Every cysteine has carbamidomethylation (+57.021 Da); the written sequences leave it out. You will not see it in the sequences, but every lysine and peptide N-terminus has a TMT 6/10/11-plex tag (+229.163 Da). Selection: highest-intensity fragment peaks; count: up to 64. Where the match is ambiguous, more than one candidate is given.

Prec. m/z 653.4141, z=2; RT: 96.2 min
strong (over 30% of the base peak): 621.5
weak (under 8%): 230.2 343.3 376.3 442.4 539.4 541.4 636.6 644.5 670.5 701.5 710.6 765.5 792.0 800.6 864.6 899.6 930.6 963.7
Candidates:
* IVVEM(ox)IK	probable
Modifications: oxidation on M5; Molecular formula: C54[13C]8H110N10[15N]2O15S; Calculated mass: 1304.8143 Da; Mass error: -0.5 ppm; Cleavages seen: 5 of 6; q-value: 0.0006; Organism: Homo sapiens; Neutral mass: 1304.814 Da; Order not shown by the fragments: M5-I6
Annotated peaks: y1 376.3; y3 636.6; y5 864.6; y6 963.7; b1 343.3; b2 442.4; b3 541.4; b4 670.5; b6 930.6; precursor-H2O++ 644.5

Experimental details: The sample originates from Homo sapiens. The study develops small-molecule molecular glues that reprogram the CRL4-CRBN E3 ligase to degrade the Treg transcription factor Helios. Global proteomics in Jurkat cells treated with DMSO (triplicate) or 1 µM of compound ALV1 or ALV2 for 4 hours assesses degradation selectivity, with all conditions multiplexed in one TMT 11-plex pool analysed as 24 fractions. Sample details: run type: fraction series; strain: Jurkat; material: cells; health: T-cell acute lymphoblastic leukemia cell line; time: 4 hours; tmt channels: vehicle (DMSO) x3, ALV1 1 µM, ALV2 1 µM; fraction: 22. The digestion used trypsin. Acquisition: CID on Orbitrap Fusion Lumos. Fragment masses are of low resolution, good to about 0.5 m/z.